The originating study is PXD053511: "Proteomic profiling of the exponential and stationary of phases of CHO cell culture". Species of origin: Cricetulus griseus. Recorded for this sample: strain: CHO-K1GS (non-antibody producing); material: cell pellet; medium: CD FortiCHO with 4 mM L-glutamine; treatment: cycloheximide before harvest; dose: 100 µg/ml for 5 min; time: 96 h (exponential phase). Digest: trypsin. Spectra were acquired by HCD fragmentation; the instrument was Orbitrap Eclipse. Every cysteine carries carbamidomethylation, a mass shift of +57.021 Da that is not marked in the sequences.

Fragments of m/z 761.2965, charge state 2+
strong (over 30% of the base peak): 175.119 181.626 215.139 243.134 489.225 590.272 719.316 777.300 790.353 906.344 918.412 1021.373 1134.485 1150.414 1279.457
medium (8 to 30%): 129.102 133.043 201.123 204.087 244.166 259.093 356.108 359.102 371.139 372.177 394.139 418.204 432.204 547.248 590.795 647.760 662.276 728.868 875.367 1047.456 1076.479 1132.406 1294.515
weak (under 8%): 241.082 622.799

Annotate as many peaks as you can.
y1 at 175.119; y4 at 418.204; y5 at 547.248; y6 at 662.276; y7 at 777.300; y8 at 906.344; y9 at 1021.373; y10 at 1150.414; y11 at 1279.457; b2 at 243.134; b3 at 372.177; y10-H2O at 1132.406; a2 at 215.139; internal EE-H2O at 241.082; internal EE at 259.093

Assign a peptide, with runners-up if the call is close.
1) LEEEDEDDEGGER [high]
Further peaks fit a co-eluting peptide: EVCSEQAETGPCR (2+, m/z 761.82): y3 at 432.204; y4 at 489.225; y5 at 590.272; y6 at 719.316; y7 at 790.353; y8 at 918.412; y9 at 1047.456; y10 at 1134.485; y11 at 1294.515